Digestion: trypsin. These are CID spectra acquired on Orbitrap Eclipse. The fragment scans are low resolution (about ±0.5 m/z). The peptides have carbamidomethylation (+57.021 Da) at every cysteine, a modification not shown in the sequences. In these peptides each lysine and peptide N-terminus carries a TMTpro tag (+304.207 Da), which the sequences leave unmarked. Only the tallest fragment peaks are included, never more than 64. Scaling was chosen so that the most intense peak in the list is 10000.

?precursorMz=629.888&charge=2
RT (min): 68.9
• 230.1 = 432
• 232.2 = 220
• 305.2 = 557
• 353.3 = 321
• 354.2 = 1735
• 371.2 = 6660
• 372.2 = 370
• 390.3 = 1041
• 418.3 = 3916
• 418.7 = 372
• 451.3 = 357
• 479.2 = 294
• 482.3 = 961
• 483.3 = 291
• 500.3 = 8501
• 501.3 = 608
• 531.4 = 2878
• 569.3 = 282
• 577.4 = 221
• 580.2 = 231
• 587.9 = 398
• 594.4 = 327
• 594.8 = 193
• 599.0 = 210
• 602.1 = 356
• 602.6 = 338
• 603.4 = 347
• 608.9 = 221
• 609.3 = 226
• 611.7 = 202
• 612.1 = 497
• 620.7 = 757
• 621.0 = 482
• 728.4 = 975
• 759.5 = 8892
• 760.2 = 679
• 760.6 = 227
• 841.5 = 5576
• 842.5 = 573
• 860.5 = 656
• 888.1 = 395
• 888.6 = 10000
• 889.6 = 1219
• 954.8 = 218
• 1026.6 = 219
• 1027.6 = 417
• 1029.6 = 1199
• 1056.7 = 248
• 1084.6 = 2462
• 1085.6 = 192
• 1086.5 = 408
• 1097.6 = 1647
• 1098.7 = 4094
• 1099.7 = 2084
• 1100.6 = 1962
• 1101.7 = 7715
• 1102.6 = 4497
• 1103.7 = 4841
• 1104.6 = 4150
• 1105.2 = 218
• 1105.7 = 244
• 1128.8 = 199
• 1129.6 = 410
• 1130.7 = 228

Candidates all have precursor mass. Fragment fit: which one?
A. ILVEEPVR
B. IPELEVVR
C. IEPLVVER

ILVEEPVR, choice A.

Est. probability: 99%
Explained peaks: 371.2 is y3+ +PVR | 500.3 is y4+ +E | 728.4 is y6+ +VE | 841.5 is y7+ +L | 418.3 is b1+ +I | 531.4 is b2+ +L | 759.5 is b4+ +VE | 888.6 is b5+ +E | 1084.6 is b7+ +PV | 353.3 is y3-H2O+ | 354.2 is y3-NH3+ | 482.3 is y4-H2O+ | 390.3 is a1+ | 860.5 is a5+ | 1056.7 is a7+ | 621.0 is parent-H2O++ | 372.2 is y3+ isotope | 501.3 is y4+ isotope | 842.5 is y7+ isotope | 889.6 is b5+ isotope | 1085.6 is b7+ isotope